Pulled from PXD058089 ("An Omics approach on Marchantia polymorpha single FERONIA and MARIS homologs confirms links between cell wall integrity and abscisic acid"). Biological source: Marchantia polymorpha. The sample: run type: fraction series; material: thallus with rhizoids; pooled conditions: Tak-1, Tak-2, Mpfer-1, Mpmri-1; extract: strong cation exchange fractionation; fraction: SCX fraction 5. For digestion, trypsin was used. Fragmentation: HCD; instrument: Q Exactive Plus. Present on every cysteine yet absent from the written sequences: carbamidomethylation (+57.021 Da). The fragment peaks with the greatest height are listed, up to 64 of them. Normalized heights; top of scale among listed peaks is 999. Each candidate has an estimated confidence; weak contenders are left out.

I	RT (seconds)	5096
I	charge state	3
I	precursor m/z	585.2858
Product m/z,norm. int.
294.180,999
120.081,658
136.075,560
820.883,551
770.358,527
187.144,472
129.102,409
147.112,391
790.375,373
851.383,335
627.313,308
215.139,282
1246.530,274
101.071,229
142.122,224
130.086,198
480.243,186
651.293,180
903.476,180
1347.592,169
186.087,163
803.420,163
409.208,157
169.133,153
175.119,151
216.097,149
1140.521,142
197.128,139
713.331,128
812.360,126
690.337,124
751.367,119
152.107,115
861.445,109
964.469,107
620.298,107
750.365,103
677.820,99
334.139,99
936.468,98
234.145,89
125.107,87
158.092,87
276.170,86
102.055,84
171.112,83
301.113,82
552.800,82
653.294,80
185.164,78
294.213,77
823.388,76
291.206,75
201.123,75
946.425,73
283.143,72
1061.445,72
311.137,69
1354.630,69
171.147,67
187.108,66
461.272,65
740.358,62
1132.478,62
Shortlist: unidentified